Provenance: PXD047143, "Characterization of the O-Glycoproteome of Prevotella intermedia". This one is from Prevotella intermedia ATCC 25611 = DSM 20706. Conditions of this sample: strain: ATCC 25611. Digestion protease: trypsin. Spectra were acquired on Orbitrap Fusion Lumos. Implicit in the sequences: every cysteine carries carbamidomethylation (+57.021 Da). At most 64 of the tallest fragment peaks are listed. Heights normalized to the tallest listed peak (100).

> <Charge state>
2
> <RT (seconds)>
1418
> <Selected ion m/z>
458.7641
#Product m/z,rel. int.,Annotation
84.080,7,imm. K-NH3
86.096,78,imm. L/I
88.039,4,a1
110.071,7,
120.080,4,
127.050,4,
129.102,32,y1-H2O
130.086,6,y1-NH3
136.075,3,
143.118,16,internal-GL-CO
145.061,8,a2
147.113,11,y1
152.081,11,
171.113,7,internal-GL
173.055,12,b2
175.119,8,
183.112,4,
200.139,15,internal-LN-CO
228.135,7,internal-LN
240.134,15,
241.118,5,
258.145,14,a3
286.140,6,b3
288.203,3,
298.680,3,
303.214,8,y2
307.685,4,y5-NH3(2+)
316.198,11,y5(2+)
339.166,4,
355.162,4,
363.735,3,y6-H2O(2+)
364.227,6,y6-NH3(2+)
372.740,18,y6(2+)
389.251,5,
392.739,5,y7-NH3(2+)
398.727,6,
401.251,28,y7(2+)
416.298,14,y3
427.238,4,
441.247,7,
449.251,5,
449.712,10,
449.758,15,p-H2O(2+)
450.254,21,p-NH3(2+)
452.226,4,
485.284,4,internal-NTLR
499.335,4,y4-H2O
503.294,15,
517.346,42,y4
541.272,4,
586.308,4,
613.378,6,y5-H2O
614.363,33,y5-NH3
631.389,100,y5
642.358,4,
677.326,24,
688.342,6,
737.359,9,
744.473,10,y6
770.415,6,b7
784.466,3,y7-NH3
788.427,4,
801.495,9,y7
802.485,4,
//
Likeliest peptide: N(deam)GLNTLRK
Assignment confidence: almost certain, 99%
Lower-ranked matches: none
Molecular formula: C38H69N13O13; Calculated monoisotopic mass: 915.5138 Da; Precursor error: -0.1 ppm; Intensity explained: 75%; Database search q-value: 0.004; Protein: Na(+)-translocating NADH-quinone reductase subunit A (nqrA, A0A2M8TJM8); Location: 440-447; Organism: Prevotella intermedia; Neutral mass: 915.514 Da; Order not shown by the fragments: none